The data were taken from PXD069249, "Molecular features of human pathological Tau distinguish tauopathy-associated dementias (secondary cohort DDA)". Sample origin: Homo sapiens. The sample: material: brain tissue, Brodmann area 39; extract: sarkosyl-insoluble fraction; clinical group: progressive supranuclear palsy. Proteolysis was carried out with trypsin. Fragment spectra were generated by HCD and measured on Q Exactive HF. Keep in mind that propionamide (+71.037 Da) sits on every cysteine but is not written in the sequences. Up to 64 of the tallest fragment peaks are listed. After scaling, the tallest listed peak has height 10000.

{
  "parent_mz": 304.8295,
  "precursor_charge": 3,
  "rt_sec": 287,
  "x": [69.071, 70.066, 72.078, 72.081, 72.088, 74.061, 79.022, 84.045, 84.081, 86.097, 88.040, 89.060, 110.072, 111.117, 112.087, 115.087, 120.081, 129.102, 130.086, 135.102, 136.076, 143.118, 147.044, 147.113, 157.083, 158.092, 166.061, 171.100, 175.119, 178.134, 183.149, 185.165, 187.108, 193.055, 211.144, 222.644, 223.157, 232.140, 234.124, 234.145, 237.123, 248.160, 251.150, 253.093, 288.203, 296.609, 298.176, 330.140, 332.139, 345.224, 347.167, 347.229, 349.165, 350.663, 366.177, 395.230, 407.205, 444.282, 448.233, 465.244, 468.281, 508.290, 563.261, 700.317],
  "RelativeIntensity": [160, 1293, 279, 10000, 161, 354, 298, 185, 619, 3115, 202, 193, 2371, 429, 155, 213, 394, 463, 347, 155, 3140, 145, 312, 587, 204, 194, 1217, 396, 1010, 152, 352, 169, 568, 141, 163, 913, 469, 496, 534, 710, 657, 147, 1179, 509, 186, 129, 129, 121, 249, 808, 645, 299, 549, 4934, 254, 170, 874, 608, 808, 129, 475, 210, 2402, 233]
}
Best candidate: VIHDVCR, 0.99
Elemental formula: C38H65N13O11S
Precursor error: +2.1 ppm
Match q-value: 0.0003
Protein's organism: Homo sapiens
Precursor neutral mass: 911.467 Da
Matched peaks:
mz,ion
72.08,Imm-V
86.10,Imm-L/I
88.04,Imm-D
110.07,Imm-H
112.09,Imm-R-NH3
158.09,y1-NH3
175.12,y1
185.17,a2
223.16,int. IH-CO
251.15,int. IH
253.09,int. HD
332.14,y2-NH3
349.17,y2
350.66,y5++
366.18,int. IHD
407.21,y6++
448.23,y3
465.24,b4
563.26,y4
700.32,y5